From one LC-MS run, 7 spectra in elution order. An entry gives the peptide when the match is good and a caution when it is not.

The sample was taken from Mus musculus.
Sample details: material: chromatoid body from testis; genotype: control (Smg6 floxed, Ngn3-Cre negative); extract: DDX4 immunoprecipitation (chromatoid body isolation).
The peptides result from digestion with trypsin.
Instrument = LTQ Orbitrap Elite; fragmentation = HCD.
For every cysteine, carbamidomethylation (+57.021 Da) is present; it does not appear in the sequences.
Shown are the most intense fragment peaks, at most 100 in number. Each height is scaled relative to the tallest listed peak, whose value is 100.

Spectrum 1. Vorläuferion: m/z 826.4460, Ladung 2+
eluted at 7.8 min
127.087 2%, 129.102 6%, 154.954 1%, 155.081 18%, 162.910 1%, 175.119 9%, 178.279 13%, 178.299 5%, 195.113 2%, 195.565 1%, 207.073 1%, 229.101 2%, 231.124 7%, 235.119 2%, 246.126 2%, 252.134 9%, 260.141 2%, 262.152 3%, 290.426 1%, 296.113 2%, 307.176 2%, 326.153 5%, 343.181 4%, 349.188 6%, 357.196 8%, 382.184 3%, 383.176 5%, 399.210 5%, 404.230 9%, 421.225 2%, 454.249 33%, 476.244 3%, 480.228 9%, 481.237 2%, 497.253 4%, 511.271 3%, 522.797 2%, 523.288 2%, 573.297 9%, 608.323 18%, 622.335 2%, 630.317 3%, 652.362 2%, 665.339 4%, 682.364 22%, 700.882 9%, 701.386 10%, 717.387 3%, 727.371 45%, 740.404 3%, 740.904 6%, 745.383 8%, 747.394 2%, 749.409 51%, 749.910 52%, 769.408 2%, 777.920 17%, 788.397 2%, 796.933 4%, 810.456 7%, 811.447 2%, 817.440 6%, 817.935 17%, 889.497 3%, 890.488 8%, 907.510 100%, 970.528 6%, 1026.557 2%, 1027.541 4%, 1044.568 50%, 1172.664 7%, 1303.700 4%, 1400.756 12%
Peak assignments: {"y1": 175.119, "y2": 262.152, "y3": 399.210, "y6": 682.364, "y7": 810.456, "y8": 907.510, "y9": 1044.568, "y10": 1172.664, "y11": 1303.700, "y11^2": 652.362, "y12": 1400.756, "y12^2": 700.882, "y13^2": 749.409, "y14^2": 777.920, "b2": 155.081, "b3": 252.134, "b4": 349.188, "b5": 480.228, "b6": 608.323, "b7": 745.383, "b9": 970.528, "y3-NH3": 382.184, "y6-NH3": 665.339, "y8-H2O": 889.497, "y8-NH3": 890.488, "y9-H2O": 1026.557, "y9-NH3": 1027.541, "y13-H2O^2": 740.404, "y14-NH3^2": 769.408, "b7-H2O": 727.371, "a2": 127.087, "a7": 717.387, "precursor-H2O^2": 817.440, "precursor-NH3^2": 817.935, "int PP": 195.113, "int PM": 229.101, "int HP": 235.119, "int MK": 260.141, "int PPM": 326.153, "int PMK": 357.196, "int GPPM": 383.176, "int PPMK": 454.249, "y12^2 13C": 701.386, "y13^2 13C": 749.910}
Leading candidate: PGPPMKHPKPSVHSR
P(correct): 0.99
Precursor mass error: -0.1 ppm
Bonds covered: 12 of 14
Precursor neutral mass: 1650.877 Da

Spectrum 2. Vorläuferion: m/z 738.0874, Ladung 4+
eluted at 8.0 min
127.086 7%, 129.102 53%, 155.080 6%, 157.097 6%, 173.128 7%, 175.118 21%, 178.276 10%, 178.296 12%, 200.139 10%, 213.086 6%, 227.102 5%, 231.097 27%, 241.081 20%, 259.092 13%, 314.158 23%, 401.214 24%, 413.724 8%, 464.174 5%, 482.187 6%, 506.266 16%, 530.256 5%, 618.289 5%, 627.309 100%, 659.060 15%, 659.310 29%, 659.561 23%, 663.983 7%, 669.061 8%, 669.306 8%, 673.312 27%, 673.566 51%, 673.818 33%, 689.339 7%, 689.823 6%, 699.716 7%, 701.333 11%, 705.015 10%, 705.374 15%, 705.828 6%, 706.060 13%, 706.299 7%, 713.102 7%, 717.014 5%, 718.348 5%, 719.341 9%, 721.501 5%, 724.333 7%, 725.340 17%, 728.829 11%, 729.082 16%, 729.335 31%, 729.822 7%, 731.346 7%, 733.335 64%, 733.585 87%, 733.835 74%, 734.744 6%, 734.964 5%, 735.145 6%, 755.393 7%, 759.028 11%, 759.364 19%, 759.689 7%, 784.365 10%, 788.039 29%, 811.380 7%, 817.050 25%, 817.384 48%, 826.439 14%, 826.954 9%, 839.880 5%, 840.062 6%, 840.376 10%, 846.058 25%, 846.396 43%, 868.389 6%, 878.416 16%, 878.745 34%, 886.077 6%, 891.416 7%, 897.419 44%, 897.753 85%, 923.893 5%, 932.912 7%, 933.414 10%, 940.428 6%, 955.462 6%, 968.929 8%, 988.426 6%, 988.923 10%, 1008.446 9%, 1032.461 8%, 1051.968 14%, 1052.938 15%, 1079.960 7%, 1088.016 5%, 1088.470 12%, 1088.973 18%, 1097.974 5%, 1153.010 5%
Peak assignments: {"y1": 175.118, "y3": 401.214, "y4": 530.256, "y5": 627.309, "y5^2": 314.158, "y7": 826.439, "y7^2": 413.724, "y13^2": 784.365, "y18^3": 725.340, "y19^3": 759.028, "y20^3": 788.039, "y21^3": 817.050, "y22^3": 846.058, "y23^3": 878.416, "y23^4": 659.060, "y24^3": 897.419, "y24^4": 673.312, "y25^3": 940.428, "b2": 259.092, "b16^2": 868.389, "b17^2": 932.912, "y14-NH3^2": 839.880, "b2-H2O": 241.081, "b5-H2O": 482.187, "b17-H2O^2": 923.893, "b18-H2O^2": 988.426, "b18-NH3^2": 988.923, "b19-H2O^2": 1052.938, "b20-H2O^2": 1088.470, "b21-NH3^2": 1153.010, "a2": 231.097, "precursor-H2O^4": 733.335, "precursor-NH3^4": 733.585, "int GP-CO": 127.086, "int GP": 155.080, "int AK": 200.139, "int PE": 227.102, "y23^4 13C": 659.310, "y23^4 13C2": 659.561, "y24^4 13C": 673.566, "y24^4 13C2": 673.818, "precursor-NH3^4 13C": 733.835, "y19^3 13C": 759.364, "y21^3 13C": 817.384, "y14-NH3^2 13C": 840.376, "y22^3 13C": 846.396, "y23^3 13C": 878.745, "y24^3 13C": 897.753, "b17^2 13C": 933.414, "b20-H2O^2 13C": 1088.973}
Leading candidate: EEGPSSSTGQHRQPQEEEEAKPEPER as its M+1 isotope
P(correct): 0.99
Bonds covered: 16 of 25
Precursor neutral mass: 2948.320 Da (M+1 peak)

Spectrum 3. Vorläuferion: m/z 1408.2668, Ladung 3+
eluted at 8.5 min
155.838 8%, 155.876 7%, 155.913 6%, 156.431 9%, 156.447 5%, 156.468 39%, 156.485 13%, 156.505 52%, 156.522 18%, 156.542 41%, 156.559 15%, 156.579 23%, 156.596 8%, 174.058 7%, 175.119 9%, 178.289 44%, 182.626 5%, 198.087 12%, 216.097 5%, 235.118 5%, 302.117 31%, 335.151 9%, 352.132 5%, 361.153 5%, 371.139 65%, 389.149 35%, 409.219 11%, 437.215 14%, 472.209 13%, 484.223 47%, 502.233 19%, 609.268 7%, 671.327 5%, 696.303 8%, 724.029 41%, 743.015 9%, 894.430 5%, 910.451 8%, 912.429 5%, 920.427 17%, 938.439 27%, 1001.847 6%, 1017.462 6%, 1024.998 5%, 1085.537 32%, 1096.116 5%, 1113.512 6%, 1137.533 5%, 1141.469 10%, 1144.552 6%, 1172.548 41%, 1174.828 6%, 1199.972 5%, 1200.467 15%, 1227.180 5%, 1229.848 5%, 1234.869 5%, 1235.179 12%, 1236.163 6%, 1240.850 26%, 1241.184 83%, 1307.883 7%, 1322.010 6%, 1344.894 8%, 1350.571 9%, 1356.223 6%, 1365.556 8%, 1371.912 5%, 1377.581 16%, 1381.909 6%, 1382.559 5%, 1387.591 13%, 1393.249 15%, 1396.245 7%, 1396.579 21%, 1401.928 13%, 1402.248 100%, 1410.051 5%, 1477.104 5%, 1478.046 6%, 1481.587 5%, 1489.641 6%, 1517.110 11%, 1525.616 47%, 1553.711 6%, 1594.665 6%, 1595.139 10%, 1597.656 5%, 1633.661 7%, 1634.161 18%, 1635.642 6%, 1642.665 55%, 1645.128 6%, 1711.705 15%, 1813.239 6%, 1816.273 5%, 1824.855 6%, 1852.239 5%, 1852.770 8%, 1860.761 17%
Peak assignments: no ion series assigned
Leading candidate: unknown
Precursor neutral mass: 4221.779 Da

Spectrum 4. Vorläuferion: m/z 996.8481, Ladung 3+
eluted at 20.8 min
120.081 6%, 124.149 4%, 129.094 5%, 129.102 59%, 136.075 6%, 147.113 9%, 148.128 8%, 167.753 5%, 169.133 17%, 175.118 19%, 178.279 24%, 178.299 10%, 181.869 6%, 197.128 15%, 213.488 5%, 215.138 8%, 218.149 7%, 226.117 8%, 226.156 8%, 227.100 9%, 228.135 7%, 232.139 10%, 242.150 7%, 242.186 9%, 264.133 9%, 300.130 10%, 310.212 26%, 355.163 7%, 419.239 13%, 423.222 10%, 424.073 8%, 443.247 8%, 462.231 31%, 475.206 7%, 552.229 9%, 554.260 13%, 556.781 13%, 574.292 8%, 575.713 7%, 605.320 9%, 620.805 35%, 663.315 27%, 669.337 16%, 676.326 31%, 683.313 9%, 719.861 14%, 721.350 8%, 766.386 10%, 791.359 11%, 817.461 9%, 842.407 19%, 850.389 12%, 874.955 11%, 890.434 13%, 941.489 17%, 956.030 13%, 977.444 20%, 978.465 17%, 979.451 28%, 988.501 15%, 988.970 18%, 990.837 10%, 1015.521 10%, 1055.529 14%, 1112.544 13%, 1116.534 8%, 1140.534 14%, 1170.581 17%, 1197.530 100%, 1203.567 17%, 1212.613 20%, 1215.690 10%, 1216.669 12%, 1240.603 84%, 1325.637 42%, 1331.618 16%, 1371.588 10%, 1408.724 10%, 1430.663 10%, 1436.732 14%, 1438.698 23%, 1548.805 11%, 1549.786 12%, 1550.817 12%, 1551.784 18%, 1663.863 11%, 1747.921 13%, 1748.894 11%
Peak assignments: {"y1": 175.118, "y2": 232.139, "y4": 462.231, "y6": 676.326, "y7": 791.359, "y8": 890.434, "y9": 977.444, "y10": 1140.534, "y11": 1197.530, "y12": 1325.637, "y12^2": 663.315, "y13": 1438.698, "y13^2": 719.861, "y14": 1551.784, "y16": 1747.921, "b7": 842.407, "b8": 941.489, "b9": 1055.529, "b10": 1112.544, "b10^2": 556.781, "b11": 1240.603, "b11^2": 620.805, "b12^2": 669.337, "b13": 1436.732, "b14": 1549.786, "y19-NH3^2": 1015.521, "a11": 1212.613, "precursor-NH3^3": 990.837, "int PV-CO": 169.133, "int PV": 197.128, "int QP": 226.117, "int LK": 242.186, "int NGQ": 300.130, "int PLV": 310.212, "imm Y": 136.075}
Leading candidate: RPLVCSEVNGQPVLLKGYSVDVDTEGR as its M+1 isotope
P(correct): 0.99
Bonds covered: 18 of 26
Precursor neutral mass: 2987.522 Da (M+1 peak)

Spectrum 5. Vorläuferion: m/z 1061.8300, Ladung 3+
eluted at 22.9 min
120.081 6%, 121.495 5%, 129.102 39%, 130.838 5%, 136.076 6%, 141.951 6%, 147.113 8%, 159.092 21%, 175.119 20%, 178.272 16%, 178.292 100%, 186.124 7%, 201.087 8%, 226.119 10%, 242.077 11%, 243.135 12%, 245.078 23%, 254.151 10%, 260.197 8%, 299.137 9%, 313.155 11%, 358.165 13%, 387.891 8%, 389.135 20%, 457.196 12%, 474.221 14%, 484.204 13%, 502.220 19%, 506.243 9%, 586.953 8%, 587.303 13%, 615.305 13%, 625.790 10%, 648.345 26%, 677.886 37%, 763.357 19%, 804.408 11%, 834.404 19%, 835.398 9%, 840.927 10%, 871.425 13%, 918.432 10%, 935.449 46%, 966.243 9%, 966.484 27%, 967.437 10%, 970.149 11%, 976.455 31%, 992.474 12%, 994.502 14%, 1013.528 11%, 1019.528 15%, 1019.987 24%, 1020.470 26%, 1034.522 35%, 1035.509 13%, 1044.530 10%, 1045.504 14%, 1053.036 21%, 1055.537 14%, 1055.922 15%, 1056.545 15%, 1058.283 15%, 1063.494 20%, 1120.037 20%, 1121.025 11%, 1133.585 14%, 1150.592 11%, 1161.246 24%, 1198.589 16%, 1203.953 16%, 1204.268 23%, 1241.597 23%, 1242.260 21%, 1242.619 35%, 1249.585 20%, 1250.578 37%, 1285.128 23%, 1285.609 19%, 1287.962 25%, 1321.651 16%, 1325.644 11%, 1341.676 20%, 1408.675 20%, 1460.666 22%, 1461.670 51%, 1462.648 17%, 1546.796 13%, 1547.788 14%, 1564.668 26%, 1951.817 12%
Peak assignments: {"y1": 147.113, "y6": 648.345, "y7": 763.357, "y8": 834.404, "y9": 935.449, "y10": 1034.522, "y11": 1133.585, "y13": 1321.651, "y14": 1408.675, "y19^2": 976.455, "y20^2": 1019.987, "y21^2": 1063.494, "y22^2": 1120.037, "y25^2": 1241.597, "y26^2": 1285.128, "y27^2": 1341.676, "b4": 389.135, "b5": 502.220, "b6": 615.305, "y1-H2O": 129.102, "y9-NH3": 918.432, "y19-H2O^2": 967.437, "b3-H2O": 242.077, "b5-H2O": 484.204, "a5": 474.221, "int SPN": 299.137, "int DEL": 358.165}
Leading candidate: GSDELLSGSVLSSPNSNMSGMVVTAN[+0.9840]GNDSKK
P(correct): 0.90
Precursor mass error: -0.8 ppm
Bonds covered: 17 of 31
Precursor neutral mass: 3182.468 Da

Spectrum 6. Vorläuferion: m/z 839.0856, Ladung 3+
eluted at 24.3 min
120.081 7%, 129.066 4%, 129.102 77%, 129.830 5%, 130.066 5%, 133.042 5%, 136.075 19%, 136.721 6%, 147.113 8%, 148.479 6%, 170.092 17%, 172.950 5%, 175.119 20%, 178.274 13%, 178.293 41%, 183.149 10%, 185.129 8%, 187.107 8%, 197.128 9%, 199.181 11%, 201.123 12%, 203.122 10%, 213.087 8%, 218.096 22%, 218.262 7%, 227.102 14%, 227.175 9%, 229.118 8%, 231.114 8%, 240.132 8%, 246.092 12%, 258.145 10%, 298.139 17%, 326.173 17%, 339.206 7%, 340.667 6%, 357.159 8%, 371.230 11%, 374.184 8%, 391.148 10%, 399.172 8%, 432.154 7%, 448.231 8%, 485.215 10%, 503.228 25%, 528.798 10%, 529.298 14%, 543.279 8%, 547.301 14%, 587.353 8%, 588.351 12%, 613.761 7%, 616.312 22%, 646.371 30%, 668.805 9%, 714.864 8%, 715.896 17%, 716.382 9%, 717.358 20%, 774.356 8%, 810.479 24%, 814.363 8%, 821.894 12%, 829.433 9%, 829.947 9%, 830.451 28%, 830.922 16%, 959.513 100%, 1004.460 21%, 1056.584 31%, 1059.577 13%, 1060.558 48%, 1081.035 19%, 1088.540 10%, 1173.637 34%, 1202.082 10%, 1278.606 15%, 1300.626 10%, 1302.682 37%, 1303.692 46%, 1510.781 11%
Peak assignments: {"y1": 175.119, "y3": 448.231, "y4": 547.301, "y5": 646.371, "y9": 1056.584, "y9^2": 528.798, "y13": 1510.781, "b2": 231.114, "b3": 391.148, "b9": 1004.460, "a2": 203.122, "imm C(cam)": 133.042, "y9^2 13C": 529.298}
Leading candidate: MVCEAAKDVPLDEPEAIVVLCR as its M+1 isotope
P(correct): 0.90
Bonds covered: 8 of 21
Precursor neutral mass: 2514.235 Da (M+1 peak)

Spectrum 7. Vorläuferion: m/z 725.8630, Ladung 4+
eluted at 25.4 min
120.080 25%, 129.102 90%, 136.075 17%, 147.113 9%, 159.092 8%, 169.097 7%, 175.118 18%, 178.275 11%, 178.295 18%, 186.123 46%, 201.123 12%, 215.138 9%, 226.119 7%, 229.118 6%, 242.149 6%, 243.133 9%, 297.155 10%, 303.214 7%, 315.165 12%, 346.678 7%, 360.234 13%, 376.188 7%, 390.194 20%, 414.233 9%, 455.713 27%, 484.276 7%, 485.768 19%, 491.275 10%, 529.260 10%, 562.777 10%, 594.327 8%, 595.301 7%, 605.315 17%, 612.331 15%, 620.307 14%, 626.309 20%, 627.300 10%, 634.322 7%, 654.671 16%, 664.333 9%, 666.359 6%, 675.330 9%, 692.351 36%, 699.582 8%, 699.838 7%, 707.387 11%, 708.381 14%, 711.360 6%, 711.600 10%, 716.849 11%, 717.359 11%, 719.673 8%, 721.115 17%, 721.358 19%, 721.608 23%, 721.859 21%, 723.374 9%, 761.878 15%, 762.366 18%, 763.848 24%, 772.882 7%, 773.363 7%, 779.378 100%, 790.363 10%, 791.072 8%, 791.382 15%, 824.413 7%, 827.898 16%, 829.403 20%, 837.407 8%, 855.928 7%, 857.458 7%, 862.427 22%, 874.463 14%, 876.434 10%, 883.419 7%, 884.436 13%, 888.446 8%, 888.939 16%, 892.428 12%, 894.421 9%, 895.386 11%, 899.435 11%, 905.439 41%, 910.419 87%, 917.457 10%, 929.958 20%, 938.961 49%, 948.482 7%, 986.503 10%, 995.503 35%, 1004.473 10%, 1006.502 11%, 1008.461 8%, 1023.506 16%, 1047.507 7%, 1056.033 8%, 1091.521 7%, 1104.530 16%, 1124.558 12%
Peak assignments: no ion series assigned
Leading candidate: no confident match
Precursor neutral mass: 2899.423 Da